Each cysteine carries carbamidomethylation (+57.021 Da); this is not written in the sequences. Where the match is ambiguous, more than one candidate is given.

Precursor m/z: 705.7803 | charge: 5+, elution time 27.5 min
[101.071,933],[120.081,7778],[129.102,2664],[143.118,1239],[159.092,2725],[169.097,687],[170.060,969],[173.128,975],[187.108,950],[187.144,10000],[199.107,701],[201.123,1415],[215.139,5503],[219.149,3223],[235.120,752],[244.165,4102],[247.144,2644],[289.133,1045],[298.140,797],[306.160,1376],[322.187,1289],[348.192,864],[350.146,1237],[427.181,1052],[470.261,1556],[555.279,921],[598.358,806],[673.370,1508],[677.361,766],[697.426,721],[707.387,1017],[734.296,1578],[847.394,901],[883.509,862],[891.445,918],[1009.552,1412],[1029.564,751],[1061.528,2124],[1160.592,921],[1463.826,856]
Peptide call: TLLPHDPTADVFVTPAEEKPIEIQWVKPEPK (very likely, 90%)
Mods: none
Theoretical neutral mass: 3523.8603 Da
Error: +1.4 ppm
Backbone bonds with an ion: 12 of 30
Source protein: Ribosome biogenesis protein BRX1 homolog (BRIX1, Q8TDN6)
Protein positions: 296-326
Taxon: Homo sapiens
Measured neutral mass: 3523.865 Da
Order taken from the database: T1-L2, L3-D6, P7-D10, F12-T14, P15-K19, P20-Q24, P30-K31
Identified fragments: y2+ +PK = 244.165 | y3++ +E = 187.108 | y4+ +P = 470.261 | y5+ +K = 598.358 | y6+ +V = 697.426 | y7+ +W = 883.509 | y12+ = 1463.826 | y17++ = 1009.552 | y17+++ = 673.370 | b2+ +TL = 215.139 | b6+ = 677.361 | b10+ = 1061.528 | b11+ +V = 1160.592 | y1-H2O+ = 129.102 | a2+ = 187.144 | int PA = 169.097 | int VT-CO = 173.128 | int PT = 199.107 | int VT = 201.123 | int VF-CO = 219.149 | int PH = 235.120 | int VF = 247.144 | int PAE = 298.140 | int FVT = 348.192 | int PHD = 350.146 | int PAEE = 427.181 | int PAEEK = 555.279 | immonium Q = 101.071 | immonium F = 120.081 | immonium W = 159.092

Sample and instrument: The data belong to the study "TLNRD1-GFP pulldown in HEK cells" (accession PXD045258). The sample was taken from Homo sapiens. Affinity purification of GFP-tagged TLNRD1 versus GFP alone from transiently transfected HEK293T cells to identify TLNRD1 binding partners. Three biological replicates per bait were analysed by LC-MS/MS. Sample details: strain: HEK293T; material: cell lysate; genotype: transient expression of GFP; treatment: GFP bait (control); medium: DMEM with 10% fetal bovine serum; extract: GFP-Trap pulldown. The protease here was trypsin. Instrument and fragmentation method: Orbitrap Fusion Lumos, HCD.